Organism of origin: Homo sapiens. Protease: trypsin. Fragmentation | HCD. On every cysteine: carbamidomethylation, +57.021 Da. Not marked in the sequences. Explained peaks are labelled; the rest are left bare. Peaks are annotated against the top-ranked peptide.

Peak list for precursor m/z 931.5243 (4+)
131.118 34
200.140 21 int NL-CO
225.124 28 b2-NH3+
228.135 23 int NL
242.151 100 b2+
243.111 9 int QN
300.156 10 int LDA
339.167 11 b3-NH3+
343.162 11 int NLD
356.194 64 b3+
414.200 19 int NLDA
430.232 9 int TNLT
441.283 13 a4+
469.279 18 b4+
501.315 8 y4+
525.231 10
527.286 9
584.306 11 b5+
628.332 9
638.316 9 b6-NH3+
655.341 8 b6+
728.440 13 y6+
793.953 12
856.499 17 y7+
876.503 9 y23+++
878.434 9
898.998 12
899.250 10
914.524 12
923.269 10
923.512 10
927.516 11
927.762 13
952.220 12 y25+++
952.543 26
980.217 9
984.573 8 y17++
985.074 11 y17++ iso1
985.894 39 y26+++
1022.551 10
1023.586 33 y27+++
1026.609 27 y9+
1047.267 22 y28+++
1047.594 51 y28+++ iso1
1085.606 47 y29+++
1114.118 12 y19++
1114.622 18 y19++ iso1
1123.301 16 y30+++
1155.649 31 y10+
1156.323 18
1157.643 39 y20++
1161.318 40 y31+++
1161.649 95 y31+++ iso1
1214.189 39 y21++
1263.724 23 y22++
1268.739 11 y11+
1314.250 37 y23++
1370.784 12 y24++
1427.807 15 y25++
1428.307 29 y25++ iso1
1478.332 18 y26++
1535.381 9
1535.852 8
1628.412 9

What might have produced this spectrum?
* LQNLDALTNLTVLSMQSNRLTKIEGLQNLVNLR: 99%

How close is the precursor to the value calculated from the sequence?
The calculated m/z comes out at 931.5201, for an error of +4.5 ppm.

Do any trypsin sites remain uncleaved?
2, namely after R19 and K22.